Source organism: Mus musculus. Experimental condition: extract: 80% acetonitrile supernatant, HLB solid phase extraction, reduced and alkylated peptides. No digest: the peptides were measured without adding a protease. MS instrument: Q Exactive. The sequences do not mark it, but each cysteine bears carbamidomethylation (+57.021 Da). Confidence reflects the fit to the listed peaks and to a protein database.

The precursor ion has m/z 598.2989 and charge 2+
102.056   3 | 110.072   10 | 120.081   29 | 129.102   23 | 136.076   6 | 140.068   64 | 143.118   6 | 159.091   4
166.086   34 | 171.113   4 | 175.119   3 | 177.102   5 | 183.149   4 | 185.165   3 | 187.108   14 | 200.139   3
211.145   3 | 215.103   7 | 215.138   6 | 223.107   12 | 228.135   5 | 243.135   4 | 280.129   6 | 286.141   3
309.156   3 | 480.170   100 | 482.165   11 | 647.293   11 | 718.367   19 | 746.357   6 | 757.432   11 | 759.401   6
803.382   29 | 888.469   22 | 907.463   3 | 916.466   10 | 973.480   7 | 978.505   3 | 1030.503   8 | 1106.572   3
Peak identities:
166.086 → y1
223.107 → y2
280.129 → y3
647.293 → b7
746.357 → b8
803.382 → b9
916.466 → b10
973.480 → b11
1030.503 → b12
718.367 → a8
888.469 → a10
228.135 → int. GLG
120.081 → imm(F)
Rank 1: RGSMGTGVGLGGF (secure, 99%)
PTMs: none
Formula: C50H82N16O16S
Theoretical neutral mass: 1194.5815 Da
Error: +1.4 ppm
Intensity explained: 38%
From protein: Keratin, type II cytoskeletal 8 (Krt8, P11679)
Position in protein: 49-61
Measured neutral mass: 1194.583 Da